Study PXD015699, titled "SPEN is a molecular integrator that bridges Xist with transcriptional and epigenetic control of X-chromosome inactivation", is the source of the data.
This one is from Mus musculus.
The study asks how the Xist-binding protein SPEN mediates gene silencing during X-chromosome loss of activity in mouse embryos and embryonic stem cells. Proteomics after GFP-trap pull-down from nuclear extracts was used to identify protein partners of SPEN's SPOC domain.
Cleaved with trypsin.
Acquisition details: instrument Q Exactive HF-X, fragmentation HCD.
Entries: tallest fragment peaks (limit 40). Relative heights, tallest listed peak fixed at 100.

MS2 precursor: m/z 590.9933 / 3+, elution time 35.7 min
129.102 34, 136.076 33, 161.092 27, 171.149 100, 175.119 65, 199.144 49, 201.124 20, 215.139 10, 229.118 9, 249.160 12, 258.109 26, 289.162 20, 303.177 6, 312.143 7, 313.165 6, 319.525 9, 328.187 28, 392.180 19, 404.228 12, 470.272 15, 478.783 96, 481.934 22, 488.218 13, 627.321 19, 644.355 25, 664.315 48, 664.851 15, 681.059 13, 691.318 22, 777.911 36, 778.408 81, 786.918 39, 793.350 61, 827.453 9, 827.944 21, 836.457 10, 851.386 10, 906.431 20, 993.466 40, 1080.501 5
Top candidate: VVEVSSVDRRPMLQR
Estimated probability: 99%
Mods: none | Precursor error: +0.6 ppm | Intensity explained: 57% | Organism: Mus musculus | Measured neutral mass: 1769.958 Da
Identified fragments:
129.102 34 <unassigned>, 136.076 33 <unassigned>, 161.092 27 <unassigned>, 171.149 100 <a2>, 175.119 65 <y1>, 199.144 49 <b2>, 201.124 20 <int(VE-CO)>, 215.139 10 <unassigned>, 229.118 9 <int(VE)>, 249.160 12 <unassigned>, 258.109 26 <unassigned>, 289.162 20 <unassigned>, 303.177 6 <y2>, 312.143 7 <unassigned>, 313.165 6 <unassigned>, 319.525 9 <unassigned>, 328.187 28 <b3>, 392.180 19 <unassigned>, 404.228 12 <unassigned>, 470.272 15 <y7-NH3^2+>, 478.783 96 <y7^2+>, 481.934 22 <y12^3+>, 488.218 13 <unassigned>, 627.321 19 <unassigned>, 644.355 25 <y5>, 664.315 48 <unassigned>, 664.851 15 <unassigned>, 681.059 13 <unassigned>, 691.318 22 <unassigned>, 777.911 36 <y13-H2O^2+>, 778.408 81 <y13-NH3^2+>, 786.918 39 <y13^2+>, 793.350 61 <unassigned>, 827.453 9 <y14-H2O^2+>, 827.944 21 <y14-NH3^2+>, 836.457 10 <y14^2+>, 851.386 10 <unassigned>, 906.431 20 <unassigned>, 993.466 40 <unassigned>, 1080.501 5 <unassigned>